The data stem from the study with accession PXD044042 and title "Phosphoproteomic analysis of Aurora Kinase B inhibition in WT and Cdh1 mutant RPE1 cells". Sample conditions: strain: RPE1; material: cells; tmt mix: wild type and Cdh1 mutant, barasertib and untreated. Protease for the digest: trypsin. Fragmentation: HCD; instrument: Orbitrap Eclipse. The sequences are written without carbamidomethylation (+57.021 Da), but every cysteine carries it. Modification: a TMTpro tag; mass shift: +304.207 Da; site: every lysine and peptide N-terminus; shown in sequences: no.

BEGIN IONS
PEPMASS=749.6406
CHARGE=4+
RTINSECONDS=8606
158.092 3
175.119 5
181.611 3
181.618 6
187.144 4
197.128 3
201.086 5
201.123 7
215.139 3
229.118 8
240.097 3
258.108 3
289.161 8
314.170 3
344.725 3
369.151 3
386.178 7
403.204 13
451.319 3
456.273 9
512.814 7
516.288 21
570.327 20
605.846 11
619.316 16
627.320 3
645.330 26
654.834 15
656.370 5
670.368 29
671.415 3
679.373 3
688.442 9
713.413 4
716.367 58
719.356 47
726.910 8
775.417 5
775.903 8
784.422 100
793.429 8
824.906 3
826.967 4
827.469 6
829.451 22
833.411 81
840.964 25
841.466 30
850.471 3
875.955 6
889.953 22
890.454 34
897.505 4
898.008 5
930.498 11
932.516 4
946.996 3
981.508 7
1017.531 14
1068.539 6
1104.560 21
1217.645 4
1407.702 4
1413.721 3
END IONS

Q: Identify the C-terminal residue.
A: Arginine, i.e. R.

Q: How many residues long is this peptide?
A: A total of 26 residues.

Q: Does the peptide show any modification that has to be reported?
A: Yes, it carries phosphorylation on S7.

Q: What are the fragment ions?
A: [(175.119, "y1 +R"), (289.161, "y3 +GG"), (403.204, "y4 +N"), (516.288, "y5 +L"), (645.330, "y6 +E"), (716.367, "y7 +A"), (829.451, "y8 +L"), (930.498, "y9 +T"), (1017.531, "y10 +S"), (1104.560, "y11 +S"), (1217.645, "y12 +L"), (688.442, "b4"), (344.725, "b4^2"), (619.316, "b9^2"), (654.834, "b10^2 +A"), (719.356, "b11^2 +E"), (775.903, "b12^2 +I"), (833.411, "b13^2 +D"), (889.953, "b14^2 +L"), (158.092, "y1-NH3"), (386.178, "y4-NH3"), (627.320, "y6-H2O"), (671.415, "b4-NH3"), (456.273, "b7-H3PO4^2"), (512.814, "b8-H3PO4^2"), (570.327, "b9-H3PO4^2"), (605.846, "b10-H3PO4^2"), (670.368, "b11-H3PO4^2"), (726.910, "b12-H3PO4^2"), (784.422, "b13-H3PO4^2"), (840.964, "b14-H3PO4^2"), (897.505, "b15-H3PO4^2"), (187.144, "internal TL-CO"), (197.128, "internal TL-H2O"), (201.086, "internal AE"), (201.123, "internal LS"), (215.139, "internal TL"), (229.118, "internal LD"), (314.170, "internal AEI"), (841.466, "b14-H3PO4^2 13C"), (890.454, "b14^2 13C"), (898.008, "b15-H3PO4^2 13C")]

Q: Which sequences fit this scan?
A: GGLRPGS(+79.97)LDAEIDLLSSTLAELNGGR [0.99]

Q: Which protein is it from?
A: Thyroid receptor-interacting protein 6 (TRIP6, Q15654), residues 86 to 111.

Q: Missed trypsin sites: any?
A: Zero missed sites.